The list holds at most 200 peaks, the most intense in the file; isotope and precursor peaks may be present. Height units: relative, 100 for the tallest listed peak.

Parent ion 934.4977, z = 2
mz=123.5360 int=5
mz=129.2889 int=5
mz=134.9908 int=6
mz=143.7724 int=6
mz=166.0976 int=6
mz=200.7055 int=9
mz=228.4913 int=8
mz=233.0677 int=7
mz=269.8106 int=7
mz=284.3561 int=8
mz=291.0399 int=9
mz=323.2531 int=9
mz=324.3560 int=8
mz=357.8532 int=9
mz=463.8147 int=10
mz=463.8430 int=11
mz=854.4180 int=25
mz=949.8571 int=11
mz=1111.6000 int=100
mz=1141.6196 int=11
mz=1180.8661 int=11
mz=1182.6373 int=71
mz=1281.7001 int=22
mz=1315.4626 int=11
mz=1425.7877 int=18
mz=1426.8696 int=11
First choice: VAASNGSVAPNVQTTNPLK (uncertain, 60%)
Precursor neutral mass: 1866.981 Da
Interpreted peaks:
1111.6000 y(10)
1182.6373 y(11)
1281.7001 y(12)
1425.7877 y(14)

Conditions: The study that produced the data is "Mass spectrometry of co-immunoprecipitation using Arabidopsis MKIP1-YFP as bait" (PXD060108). Sampled organism(s): Arabidopsis thaliana. The sample was digested using trypsin. The mass spectrometer used for acquisition was Q Exactive. The software merged each recognised isotope cluster into one peak at charge 1.